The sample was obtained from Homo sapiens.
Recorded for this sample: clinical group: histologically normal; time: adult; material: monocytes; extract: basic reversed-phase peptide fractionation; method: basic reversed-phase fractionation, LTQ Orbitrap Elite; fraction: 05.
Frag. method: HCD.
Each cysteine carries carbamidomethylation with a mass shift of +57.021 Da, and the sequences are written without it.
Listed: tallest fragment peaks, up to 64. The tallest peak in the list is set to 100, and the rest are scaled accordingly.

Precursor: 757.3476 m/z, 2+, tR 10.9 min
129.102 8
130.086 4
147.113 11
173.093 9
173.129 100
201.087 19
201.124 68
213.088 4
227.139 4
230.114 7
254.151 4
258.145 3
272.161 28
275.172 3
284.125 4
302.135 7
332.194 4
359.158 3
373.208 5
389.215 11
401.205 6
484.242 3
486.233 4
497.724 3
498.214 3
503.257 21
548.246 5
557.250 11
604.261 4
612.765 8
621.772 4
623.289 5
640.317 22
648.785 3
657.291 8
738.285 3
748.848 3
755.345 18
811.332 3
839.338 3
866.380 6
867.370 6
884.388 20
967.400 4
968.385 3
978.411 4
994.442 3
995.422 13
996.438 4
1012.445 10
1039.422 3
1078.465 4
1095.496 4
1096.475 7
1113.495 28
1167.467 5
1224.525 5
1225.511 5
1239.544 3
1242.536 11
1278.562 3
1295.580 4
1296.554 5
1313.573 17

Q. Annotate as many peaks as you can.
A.
173.129  a2
201.124  b2
272.161  b3
1113.495  y10
640.317  y6
503.257  y5
884.388  y8
201.087  internal AE
755.345  y7
1313.573  y12
995.422  y9-NH3
389.215  y4
557.250  y10^2
1242.536  y11
147.113  y1
1012.445  y9
173.093  internal AE-CO
657.291  y12^2
612.765  y11-H2O^2
129.102  y1-H2O
1096.475  y10-NH3
230.114  internal TQ
302.135  internal AET
401.205  b4
866.380  y8-H2O
1224.525  y11-H2O
1225.511  y11-NH3
1296.554  y12-NH3
373.208  a4
548.246  y10-H2O^2
623.289  y6-NH3
284.125  internal AET-H2O
621.772  y11^2
332.194  y3
254.151  b3-H2O
486.233  y5-NH3
130.086  y1-NH3
498.214  y9-NH3^2
275.172  y2
484.242  b5-H2O
258.145  y2-NH3
994.442  y9-H2O
497.724  y9-H2O^2
359.158  internal ETQ

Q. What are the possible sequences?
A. SLAETQEDHNGGQK
Probability: 99%

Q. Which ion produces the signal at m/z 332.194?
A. m/z 332.194, ion y3, the last 3 residues (GQK), charge 1+.

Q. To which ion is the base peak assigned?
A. Ion: a2. m/z: 173.129. Corresponds to the first 2 residues (SL), charge 1+, minus CO.